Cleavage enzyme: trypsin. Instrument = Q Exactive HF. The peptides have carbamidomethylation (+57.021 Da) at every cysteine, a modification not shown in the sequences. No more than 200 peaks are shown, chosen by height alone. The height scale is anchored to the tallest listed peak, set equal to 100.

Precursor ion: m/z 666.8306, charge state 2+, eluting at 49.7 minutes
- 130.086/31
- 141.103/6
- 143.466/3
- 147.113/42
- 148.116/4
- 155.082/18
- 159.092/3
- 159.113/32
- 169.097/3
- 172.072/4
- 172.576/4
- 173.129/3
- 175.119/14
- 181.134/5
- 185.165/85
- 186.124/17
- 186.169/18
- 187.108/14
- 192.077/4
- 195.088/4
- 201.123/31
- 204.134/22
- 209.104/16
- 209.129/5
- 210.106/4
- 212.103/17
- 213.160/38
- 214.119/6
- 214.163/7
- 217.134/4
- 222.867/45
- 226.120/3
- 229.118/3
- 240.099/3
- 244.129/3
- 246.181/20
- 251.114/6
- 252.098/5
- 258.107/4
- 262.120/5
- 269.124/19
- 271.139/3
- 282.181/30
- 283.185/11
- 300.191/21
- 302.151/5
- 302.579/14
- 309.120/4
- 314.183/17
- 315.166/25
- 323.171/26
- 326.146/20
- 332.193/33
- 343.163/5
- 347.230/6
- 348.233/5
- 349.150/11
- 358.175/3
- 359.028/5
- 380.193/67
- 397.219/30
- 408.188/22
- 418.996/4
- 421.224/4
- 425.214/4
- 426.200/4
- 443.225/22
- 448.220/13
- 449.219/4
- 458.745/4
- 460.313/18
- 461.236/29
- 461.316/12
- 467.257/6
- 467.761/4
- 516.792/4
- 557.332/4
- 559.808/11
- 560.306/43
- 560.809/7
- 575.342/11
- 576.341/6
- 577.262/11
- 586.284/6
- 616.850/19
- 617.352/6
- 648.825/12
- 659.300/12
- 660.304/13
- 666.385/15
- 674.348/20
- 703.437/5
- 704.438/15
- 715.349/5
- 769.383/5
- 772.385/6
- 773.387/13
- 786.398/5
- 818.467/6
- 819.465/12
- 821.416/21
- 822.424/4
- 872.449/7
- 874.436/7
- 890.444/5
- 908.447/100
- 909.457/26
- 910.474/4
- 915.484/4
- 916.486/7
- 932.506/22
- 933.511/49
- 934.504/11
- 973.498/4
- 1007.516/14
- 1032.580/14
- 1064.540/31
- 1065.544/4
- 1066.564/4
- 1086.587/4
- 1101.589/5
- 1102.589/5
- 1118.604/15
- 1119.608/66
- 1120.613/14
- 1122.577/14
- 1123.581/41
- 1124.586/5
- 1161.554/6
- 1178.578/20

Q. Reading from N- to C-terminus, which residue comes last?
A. That is lysine (K).

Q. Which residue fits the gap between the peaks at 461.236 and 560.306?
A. With a residue mass of 99.068, valine (V) matches the gap of 99.070.

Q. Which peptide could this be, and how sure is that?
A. GPNGVSFNVEQGK - 99%

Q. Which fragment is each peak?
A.
- y1-NH3, 130.086
- y1, 147.113
- y1 isotope, 148.116
- b2, 155.082
- y2-H2O, 186.124
- y2-NH3, 187.108
- y2, 204.134
- int GVS-H2O, 226.120
- int GVS, 244.129
- b3-H2O, 251.114
- b3-NH3, 252.098
- b3, 269.124
- int NGV, 271.139
- b4-NH3, 309.120
- y3-H2O, 314.183
- y3-NH3, 315.166
- b4, 326.146
- y3, 332.193
- int NVE, 343.163
- int SFN, 349.150
- int NGVS, 358.175
- a5, 397.219
- b5-NH3, 408.188
- b5, 425.214
- y4-H2O, 443.225
- int VSFN, 448.220
- int VSFN isotope, 449.219
- y4, 461.236
- y5, 560.306
- y6, 674.348
- y7, 821.416
- y7 isotope, 822.424
- y8-H2O, 890.444
- y8, 908.447
- y8 isotope, 909.457
- y9, 1007.516
- y10, 1064.540
- y10 isotope, 1065.544
- y11-NH3, 1161.554
- y11, 1178.578